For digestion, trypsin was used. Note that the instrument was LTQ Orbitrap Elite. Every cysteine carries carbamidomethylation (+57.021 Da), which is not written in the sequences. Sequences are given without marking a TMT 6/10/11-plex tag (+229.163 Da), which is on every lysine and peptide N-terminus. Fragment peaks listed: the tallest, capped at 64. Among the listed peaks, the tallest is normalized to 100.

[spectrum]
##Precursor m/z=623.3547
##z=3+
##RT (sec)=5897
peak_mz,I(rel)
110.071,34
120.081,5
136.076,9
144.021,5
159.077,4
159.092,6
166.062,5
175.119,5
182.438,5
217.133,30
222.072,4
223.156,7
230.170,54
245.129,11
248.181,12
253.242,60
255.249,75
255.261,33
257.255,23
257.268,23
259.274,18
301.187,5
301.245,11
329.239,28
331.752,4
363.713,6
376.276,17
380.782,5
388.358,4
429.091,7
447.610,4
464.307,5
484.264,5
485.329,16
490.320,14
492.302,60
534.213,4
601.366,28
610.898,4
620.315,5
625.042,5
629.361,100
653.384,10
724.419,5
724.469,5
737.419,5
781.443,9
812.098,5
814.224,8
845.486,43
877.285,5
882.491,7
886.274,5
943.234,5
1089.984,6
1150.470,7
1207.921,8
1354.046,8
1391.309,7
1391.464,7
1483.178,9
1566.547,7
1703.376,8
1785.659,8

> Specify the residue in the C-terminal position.
Lysine (K).

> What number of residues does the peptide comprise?
12 residues.

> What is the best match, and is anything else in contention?
VYHPFITGAYNK, probability 0.99

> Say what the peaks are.
110.071 (imm. H), 120.081 (imm. F), 136.076 (imm. Y), 230.170 (cleaved tag), 301.245 (a1), 329.239 (b1), 363.713 (b4 2+), 376.276 (y1), 464.307 (a2), 490.320 (y2), 492.302 (b2), 601.366 (a3), 629.361 (b3), 653.384 (y3), 724.419 (y4), 781.443 (y5), 882.491 (y6)

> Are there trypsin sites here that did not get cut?
Missed cleavages: none.